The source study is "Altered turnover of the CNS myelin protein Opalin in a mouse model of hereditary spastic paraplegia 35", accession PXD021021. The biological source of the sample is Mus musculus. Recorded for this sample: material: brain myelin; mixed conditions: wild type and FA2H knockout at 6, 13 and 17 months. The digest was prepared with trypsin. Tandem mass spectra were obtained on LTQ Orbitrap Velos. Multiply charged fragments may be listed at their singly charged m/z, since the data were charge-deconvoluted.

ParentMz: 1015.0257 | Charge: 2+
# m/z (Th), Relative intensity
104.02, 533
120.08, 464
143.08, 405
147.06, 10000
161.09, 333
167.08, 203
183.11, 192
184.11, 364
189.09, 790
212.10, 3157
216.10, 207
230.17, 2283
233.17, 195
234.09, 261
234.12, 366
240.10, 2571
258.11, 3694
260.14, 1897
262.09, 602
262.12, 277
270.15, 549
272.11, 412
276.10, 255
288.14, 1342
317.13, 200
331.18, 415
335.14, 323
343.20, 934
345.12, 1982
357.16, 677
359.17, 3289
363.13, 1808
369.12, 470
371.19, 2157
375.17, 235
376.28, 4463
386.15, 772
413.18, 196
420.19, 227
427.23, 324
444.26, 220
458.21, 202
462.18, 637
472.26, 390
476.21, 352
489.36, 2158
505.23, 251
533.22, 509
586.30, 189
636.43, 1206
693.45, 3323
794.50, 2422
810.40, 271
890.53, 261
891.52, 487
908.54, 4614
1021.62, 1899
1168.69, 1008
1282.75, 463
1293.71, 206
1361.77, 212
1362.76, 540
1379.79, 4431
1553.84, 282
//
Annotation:
- 120.08: immonium F
- 161.09: a2
- 184.11: int PN-CO
- 189.09: b2
- 212.10: int PN
- 216.10: int NT
- 230.17: intact tag
- 234.09: int SC[Propionamide]-CO
- 234.12: int NF-CO
- 260.14: int C[Propionamide]L-CO
- 262.09: int SC[Propionamide]
- 262.12: int NF
- 272.11: int C[Propionamide]P
- 288.14: int C[Propionamide]L
- 335.14: a3
- 345.12: b3-H2O
- 357.16: int SC[Propionamide]L-H2O
- 359.17: int PNF
- 363.13: b3
- 375.17: int SC[Propionamide]L
- 376.28: y1
- 386.15: int C[Propionamide]PN
- 420.19: int NTGF
- 462.18: int C[Propionamide]LC[Propionamide]
- 472.26: int PNFI
- 476.21: b4
- 489.36: y2
- 533.22: int C[Propionamide]PNF
- 586.30: int PNFIN
- 636.43: y3
- 693.45: y4
- 794.50: y5
- 890.53: y6-H2O
- 891.52: y6-NH3
- 908.54: y6
- 1021.62: y7
- 1168.69: y8
- 1282.75: y9
- 1361.77: y10-H2O
- 1362.76: y10-NH3
- 1379.79: y10
- 1553.84: y11
Suggested sequence: TSC[Propionamide]LC[Propionamide]PNFINTGFIK[TMT6plex] 99%
Mods: propionamide on C3, propionamide on C5 and a TMT 6/10/11-plex tag on K15 | Mass error: -0.3 ppm | Explained intensity: 68% | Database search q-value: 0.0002 | Protein match: Estradiol 17-beta-dehydrogenase 11 (Hsd17b11, Q9EQ06) | Location: 213-227 | Residues whose order the peaks leave open: T1-S2